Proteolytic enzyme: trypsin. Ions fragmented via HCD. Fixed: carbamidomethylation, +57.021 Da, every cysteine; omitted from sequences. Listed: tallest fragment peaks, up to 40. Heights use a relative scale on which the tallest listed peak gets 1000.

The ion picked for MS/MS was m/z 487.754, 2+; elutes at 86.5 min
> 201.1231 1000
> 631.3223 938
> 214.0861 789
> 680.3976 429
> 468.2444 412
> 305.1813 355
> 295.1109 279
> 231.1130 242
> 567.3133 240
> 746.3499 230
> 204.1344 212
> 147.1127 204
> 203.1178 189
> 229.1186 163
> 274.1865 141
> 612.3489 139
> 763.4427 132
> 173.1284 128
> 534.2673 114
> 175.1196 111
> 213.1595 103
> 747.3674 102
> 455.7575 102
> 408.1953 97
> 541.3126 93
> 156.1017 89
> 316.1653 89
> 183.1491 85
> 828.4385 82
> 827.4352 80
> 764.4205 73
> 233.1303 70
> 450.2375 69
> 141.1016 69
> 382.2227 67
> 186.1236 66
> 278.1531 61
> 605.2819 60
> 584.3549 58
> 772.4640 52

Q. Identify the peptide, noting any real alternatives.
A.
1. FM(+15.99)LVYTGK (99%)

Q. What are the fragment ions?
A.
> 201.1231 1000 unassigned
> 631.3223 938 unassigned
> 214.0861 789 unassigned
> 680.3976 429 y(6)
> 468.2444 412 y(4)
> 305.1813 355 y(3)
> 295.1109 279 b(2)
> 231.1130 242 b(2)-CH4SO
> 567.3133 240 y(5)
> 746.3499 230 unassigned
> 204.1344 212 y(2)
> 147.1127 204 y(1)
> 203.1178 189 unassigned
> 229.1186 163 unassigned
> 274.1865 141 unassigned
> 612.3489 139 unassigned
> 763.4427 132 unassigned
> 173.1284 128 unassigned
> 534.2673 114 unassigned
> 175.1196 111 unassigned
> 213.1595 103 unassigned
> 747.3674 102 unassigned
> 455.7575 102 precursor-CH4SO^2
> 408.1953 97 b(3)
> 541.3126 93 unassigned
> 156.1017 89 unassigned
> 316.1653 89 unassigned
> 183.1491 85 unassigned
> 828.4385 82 y(7)+i
> 827.4352 80 y(7)
> 764.4205 73 unassigned
> 233.1303 70 unassigned
> 450.2375 69 y(4)-H2O
> 141.1016 69 unassigned
> 382.2227 67 unassigned
> 186.1236 66 y(2)-H2O
> 278.1531 61 unassigned
> 605.2819 60 unassigned
> 584.3549 58 unassigned
> 772.4640 52 unassigned

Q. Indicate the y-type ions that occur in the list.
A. y1, y2, y3, y4, y5, y6 and y7.

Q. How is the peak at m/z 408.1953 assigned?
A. m/z 408.1953 = b(3); the first 3 residues (FML), charge 1+.

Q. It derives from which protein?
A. Galactokinase (AZI86_17500, A0A150WEX8, Bdellovibrio bacteriovorus), residues 194 to 201 (other genes whose proteins hold it: 3).

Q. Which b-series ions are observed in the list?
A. b2 and b3.